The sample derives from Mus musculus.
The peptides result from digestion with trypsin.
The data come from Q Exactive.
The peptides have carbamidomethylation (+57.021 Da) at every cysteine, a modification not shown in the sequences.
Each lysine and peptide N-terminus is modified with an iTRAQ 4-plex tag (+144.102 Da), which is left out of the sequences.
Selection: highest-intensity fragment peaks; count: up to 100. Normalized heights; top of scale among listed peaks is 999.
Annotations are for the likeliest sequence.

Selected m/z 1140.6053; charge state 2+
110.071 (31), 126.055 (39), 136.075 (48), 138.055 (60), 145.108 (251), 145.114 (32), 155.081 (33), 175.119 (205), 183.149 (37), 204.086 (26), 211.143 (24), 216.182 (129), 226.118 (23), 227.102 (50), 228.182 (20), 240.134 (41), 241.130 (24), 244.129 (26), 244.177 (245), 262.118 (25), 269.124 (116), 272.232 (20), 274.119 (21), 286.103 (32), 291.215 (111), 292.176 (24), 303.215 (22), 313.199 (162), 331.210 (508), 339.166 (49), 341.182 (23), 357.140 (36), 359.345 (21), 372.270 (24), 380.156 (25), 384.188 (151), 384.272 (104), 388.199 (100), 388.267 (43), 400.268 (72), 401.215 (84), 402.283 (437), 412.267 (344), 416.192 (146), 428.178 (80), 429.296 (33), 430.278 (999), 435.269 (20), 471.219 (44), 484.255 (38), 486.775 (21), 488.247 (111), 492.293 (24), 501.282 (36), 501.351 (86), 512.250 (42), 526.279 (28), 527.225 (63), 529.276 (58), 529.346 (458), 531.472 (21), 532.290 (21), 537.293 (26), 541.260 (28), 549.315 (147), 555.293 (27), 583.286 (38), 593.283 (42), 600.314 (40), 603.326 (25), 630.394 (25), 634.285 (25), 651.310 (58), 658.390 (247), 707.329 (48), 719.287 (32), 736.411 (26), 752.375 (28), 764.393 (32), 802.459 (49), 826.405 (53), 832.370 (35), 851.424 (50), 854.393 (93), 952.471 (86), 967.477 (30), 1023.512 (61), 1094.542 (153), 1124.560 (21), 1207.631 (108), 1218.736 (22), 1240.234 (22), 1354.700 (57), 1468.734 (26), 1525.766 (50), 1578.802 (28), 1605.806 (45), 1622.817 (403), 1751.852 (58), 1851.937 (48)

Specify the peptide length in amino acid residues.
It contains 20 residues.

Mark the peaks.
175.12 y_1+
401.22 y_3+
488.25 y_4+
651.31 y_5+
764.39 y_6+
851.42 y_7+
952.47 y_8+
1023.51 y_9+
1094.54 y_10+
1207.63 y_11+
1354.70 y_12+
1468.73 y_13+
1525.77 y_14+
1622.82 y_15+
1751.85 y_16+
244.18 b_1+
331.21 b_2+
430.28 b_3+
529.35 b_4+
658.39 b_5+
384.19 y_3-NH3+
471.22 y_4-NH3+
634.29 y_5-NH3+
313.20 b_2-H2O+
412.27 b_3-H2O+
216.18 a_1+
303.22 a_2+
402.28 a_3+
501.35 a_4+
630.39 a_5+
155.08 internal PG
226.12 internal AAT-H2O
227.10 internal EP
244.13 internal AAT
262.12 internal NF
269.12 internal PGN
416.19 internal PGNF
529.28 internal PGNFI
600.31 internal PGNFIA
136.08 imm Y
145.11 whole tag

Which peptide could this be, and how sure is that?
1. VSVVEPGNFIAATSLYSPER | confident, 99%

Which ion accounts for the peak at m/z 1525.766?
The peak at m/z 1525.766 belongs to y_14+, i.e. the last 14 residues (GNFIAATSLYSPER), charge 1+.

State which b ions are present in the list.
b1, b2, b3, b4 and b5.

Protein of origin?
D-beta-hydroxybutyrate dehydrogenase, mitochondrial (Bdh1, Q80XN0), residues 233 to 252.